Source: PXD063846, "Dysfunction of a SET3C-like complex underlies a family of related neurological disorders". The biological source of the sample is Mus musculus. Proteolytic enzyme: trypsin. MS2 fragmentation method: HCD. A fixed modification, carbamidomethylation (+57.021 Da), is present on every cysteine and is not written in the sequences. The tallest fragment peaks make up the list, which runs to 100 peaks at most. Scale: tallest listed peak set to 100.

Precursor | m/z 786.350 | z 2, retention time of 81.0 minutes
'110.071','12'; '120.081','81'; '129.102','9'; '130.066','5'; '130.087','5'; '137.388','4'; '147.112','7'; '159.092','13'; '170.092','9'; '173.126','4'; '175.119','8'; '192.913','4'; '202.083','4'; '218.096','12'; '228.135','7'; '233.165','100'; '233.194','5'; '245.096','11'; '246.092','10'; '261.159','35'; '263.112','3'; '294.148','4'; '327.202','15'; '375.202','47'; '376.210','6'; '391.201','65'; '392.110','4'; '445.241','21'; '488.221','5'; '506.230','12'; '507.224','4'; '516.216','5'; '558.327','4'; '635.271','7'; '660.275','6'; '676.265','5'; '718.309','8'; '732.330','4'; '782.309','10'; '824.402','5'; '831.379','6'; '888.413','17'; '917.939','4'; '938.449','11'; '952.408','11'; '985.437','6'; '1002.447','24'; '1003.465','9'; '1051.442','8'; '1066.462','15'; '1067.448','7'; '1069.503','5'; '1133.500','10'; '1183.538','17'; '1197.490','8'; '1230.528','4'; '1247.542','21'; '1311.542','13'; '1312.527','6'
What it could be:
  FINMNGLM(ox)EDPM(ox)K	99%
Calculated monoisotopic mass: 1570.6830 Da | Explained intensity: 71% | Bond coverage: 9 of 12 | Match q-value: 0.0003 | Protein: Nuclear receptor corepressor 1 (Ncor1, Q60974) | Protein positions: 417-429 | Taxon: Mus musculus | Order not shown by the fragments: F1-I2, M4-N5, G6-L7
Assigned peaks:
a2	233.165
imm(F)	120.081
y3	391.201
b3	375.202
b2	261.159
y11-CH4SO	1247.542
y8-CH4SO	888.413
b9	1066.462
y3-CH4SO	327.202
y11	1311.542
y4	506.230
internal NM-CO	218.096
internal PM(ox)	245.096
y8	952.408
y6	782.309
internal NM	246.092
y10-CH4SO	1133.500
y1-H2O	129.102
y10	1197.490
y6-CH4SO	718.309
y1	147.112
internal IN	228.135
y5	635.271
b6-NH3	660.275
y4-H2O	488.221
y1-NH3	130.087
internal M(ox)ED	392.110
y2	294.148